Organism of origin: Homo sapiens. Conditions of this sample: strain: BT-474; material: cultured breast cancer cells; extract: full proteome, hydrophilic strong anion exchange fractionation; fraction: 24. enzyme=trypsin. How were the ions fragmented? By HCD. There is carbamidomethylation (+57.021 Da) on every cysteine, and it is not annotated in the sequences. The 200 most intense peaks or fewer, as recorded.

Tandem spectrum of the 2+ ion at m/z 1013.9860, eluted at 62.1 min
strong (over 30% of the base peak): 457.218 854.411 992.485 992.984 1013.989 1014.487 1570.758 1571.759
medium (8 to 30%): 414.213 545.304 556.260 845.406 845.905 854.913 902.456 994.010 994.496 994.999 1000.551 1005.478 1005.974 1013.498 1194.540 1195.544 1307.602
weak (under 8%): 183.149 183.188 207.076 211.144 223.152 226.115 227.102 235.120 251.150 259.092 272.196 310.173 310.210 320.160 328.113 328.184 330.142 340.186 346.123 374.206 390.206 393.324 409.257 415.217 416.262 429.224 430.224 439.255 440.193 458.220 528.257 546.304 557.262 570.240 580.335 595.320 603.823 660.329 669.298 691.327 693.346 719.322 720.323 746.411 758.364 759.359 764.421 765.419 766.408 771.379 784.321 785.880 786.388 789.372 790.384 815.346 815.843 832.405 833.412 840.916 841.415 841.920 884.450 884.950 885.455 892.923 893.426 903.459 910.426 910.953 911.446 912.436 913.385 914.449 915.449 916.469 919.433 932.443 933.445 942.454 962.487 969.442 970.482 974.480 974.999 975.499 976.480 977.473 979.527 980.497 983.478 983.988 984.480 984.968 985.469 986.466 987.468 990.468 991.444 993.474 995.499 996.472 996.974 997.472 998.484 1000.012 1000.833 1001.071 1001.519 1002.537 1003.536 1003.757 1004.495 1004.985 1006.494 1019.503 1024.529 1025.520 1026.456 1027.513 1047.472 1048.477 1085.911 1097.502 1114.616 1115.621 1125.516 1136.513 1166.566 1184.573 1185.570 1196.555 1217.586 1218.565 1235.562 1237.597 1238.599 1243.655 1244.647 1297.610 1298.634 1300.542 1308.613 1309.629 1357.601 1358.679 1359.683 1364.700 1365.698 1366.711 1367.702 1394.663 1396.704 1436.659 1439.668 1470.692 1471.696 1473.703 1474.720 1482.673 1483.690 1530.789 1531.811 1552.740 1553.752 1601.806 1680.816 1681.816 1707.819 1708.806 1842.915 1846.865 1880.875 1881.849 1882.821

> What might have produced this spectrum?
(carb)-YIHPDDELVLEDELQR - 0.99

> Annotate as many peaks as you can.
y3 at 416.262 | y4 at 545.304 | y5 at 660.329 | y6 at 789.372 | y7 at 902.456 | y8 at 1001.519 | y9 at 1114.616 | y10 at 1243.655 | y11 at 1358.679 | y12 at 1473.703 | y13 at 1570.758 | y13++ at 785.880 | y14 at 1707.819 | y14++ at 854.411 | y15++ at 910.953 | b1 at 207.076 | b2 at 320.160 | b3 at 457.218 | b5 at 669.298 | b6 at 784.321 | b8 at 1026.456 | b9 at 1125.516 | b10 at 1238.599 | b12 at 1482.673 | y7-H2O at 884.450 | y13-H2O at 1552.740 | y14-H2O++ at 845.406 | a3 at 429.224 | precursor-H2O++ at 1004.985 | precursor-NH3++ at 1005.478 | precursor++ at 1013.989 | internal-HP at 235.120 | internal-IH at 251.150 | internal-PDD at 328.113 | internal-PDDEL at 570.240 | a3 isotope at 430.224 | b3 isotope at 458.220 | y4 isotope at 546.304 | y13++ isotope at 786.388 | y14-H2O++ isotope at 845.905 | y14++ isotope at 854.913 | y7-H2O isotope at 885.455 | y7 isotope at 903.459 | precursor-NH3++ isotope at 1005.974 | precursor++ isotope at 1014.487 | y9 isotope at 1115.621 | y11 isotope at 1359.683 | y13-H2O isotope at 1553.752 | y13 isotope at 1571.759

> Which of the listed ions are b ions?
b1, b2, b3, b5, b6, b8, b9, b10 and b12.

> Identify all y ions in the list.
y3, y4, y5, y6, y7, y8, y9, y10, y11, y12, y13, y14 and y15.

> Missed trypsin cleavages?
No missed cleavages.